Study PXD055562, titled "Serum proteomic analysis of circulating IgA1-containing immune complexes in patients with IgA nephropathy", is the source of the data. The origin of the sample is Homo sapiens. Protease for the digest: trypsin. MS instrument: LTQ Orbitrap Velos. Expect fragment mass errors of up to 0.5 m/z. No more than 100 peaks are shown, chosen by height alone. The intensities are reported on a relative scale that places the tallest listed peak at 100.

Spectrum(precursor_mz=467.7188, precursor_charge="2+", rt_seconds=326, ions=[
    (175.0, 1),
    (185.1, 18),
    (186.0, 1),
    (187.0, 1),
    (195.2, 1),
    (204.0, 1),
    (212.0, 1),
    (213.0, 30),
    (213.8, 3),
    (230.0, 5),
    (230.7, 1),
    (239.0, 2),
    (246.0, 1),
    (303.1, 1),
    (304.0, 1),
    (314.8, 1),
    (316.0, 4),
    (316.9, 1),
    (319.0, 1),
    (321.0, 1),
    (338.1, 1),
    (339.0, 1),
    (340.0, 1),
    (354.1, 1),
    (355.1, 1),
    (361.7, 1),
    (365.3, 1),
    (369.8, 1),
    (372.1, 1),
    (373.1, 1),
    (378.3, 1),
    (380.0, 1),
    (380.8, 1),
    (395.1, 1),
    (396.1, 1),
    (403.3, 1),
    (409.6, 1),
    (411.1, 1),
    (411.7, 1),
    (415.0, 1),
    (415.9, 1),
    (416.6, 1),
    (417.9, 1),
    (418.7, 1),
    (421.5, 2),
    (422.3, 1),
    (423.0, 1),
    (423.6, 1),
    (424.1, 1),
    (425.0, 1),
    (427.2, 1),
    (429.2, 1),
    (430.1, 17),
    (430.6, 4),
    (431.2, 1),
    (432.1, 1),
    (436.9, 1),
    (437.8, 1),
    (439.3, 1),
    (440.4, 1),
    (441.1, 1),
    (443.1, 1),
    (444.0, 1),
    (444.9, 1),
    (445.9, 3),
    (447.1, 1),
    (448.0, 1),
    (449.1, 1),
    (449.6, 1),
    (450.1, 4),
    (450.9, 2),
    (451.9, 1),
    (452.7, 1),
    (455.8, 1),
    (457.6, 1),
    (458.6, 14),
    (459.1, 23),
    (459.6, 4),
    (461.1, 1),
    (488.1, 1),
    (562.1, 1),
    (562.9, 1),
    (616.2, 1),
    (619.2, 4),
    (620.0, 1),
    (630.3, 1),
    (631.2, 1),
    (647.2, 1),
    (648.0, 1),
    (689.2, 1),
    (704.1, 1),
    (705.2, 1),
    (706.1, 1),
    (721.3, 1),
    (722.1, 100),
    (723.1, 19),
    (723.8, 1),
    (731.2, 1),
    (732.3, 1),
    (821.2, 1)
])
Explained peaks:
y6: 619.2
y7: 722.1
b2: 213.0
b3: 316.0
a2: 185.1
y4-NH3 or b8 2+: 430.1
precursor-H2O 2+: 458.6
y6 M+1: 620.0
y7 M+1: 723.1
Candidate peptides:
#1 LVCGDKDQG (firm)
Formula: C37H63N11O15S
Calculated monoisotopic mass: 933.4226 Da
Cleavages seen: 2 of 8
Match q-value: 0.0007
Protein: Apolipoprotein C-IV (APOC4, P55056)
Species: Homo sapiens
Neutral mass: 933.423 Da
Residues whose order the peaks leave open: L1-V2, G4-G9